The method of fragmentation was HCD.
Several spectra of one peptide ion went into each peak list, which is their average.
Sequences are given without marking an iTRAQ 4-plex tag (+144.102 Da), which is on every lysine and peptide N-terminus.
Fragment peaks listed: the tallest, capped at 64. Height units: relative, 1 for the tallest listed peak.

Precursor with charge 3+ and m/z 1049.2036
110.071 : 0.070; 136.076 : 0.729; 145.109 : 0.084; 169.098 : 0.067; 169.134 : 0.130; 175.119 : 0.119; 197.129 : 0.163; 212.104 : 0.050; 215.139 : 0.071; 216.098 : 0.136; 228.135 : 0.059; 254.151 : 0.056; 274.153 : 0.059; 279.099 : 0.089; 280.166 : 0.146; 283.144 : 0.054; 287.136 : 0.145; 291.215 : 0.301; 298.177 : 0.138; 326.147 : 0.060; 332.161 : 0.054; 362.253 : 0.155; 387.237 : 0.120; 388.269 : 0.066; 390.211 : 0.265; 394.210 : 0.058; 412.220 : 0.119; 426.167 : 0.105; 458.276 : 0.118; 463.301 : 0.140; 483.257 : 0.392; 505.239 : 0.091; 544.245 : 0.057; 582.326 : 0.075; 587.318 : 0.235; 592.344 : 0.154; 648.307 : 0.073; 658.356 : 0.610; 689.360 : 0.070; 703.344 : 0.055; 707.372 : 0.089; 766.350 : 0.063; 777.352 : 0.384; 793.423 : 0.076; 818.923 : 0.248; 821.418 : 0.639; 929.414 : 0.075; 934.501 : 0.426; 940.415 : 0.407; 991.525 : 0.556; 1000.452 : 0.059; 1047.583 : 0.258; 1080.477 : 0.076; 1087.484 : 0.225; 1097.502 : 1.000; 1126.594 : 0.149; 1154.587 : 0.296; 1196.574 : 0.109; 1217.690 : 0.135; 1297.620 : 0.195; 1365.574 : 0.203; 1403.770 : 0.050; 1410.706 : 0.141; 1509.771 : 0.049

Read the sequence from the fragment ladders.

At charge 3+, a precursor m/z of 1049.2036 gives a neutral mass of 3144.589 Da.

y series, C-terminal residue first, counted from water plus a proton (19.018):
y1 175.119: +156.101 = R
y3 390.211: +215.092 = a gap (could be N + T, or Q + S, in either order)
y4 505.239: +115.028 = D
y6 766.350: +261.111 = a gap (could be F + N, in either order)
y7 929.414: +163.064 = Y
y8 1000.452: +71.038 = A
y9 1097.502: +97.050 = P
y10 1196.574: +99.072 = V
y11 1297.620: +101.046 = T
y12 1410.706: +113.086 = L/I
y13 1509.771: +99.065 = V
What is left from the last y ion to MH+: 1635.83 = an unresolved gap

The b ions, taken from the N-terminus, build up from a proton (1.007):
b1 274.153: +273.146 = E with the terminal +144.10
b2 387.237: +113.084 = L/I
b3 458.276: +71.039 = A
b4 587.318: +129.042 = E
b5 658.356: +71.038 = A
b6 821.418: +163.062 = Y
b7 934.501: +113.083 = L/I
b8 991.525: +57.024 = G
b9 1154.587: +163.062 = Y

b 1154.587 plus y 1509.771 differs from the neutral mass plus two protons by 482.25 = an unresolved gap

Putting the steps together: ELAEAYLGY<482.25>VLTVPAY<261.111>D<215.092>R. This is not a full sequence. Leu and Ile weigh the same, so both are written L.

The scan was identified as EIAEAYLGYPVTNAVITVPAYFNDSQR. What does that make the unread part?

482.25 = PVTNA (calculated 482.249)
261.111 = FN (calculated 261.111)
215.092 = SQ (calculated 215.091)
Total: 3144.589 Da calculated, 3144.589 Da from the precursor.

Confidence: 0.99
Fragment matches: 175.119 y1, 390.211 y3, 505.239 y4, 766.350 y6, 929.414 y7, 1000.452 y8, 1097.502 y9, 1196.574 y10, 1297.620 y11, 1410.706 y12, 1509.771 y13, 274.153 b1, 387.237 b2, 458.276 b3, 587.318 b4, 658.356 b5, 821.418 b6, 934.501 b7, 991.525 b8, 1154.587 b9, 1080.477 y9-NH3, 793.423 a6, 1126.594 a9, 169.098 internal PA, 169.134 internal PV-CO, 197.129 internal PV, 215.139 internal IT, 216.098 internal TN, 280.166 internal PVT-H2O, 287.136 internal TNA, 298.177 internal PVT, 332.161 internal PAY, 412.220 internal PVTN, 483.257 internal PVTNA, 582.326 internal PVTNAV, 136.076 imm. Y, 145.109 cleaved tag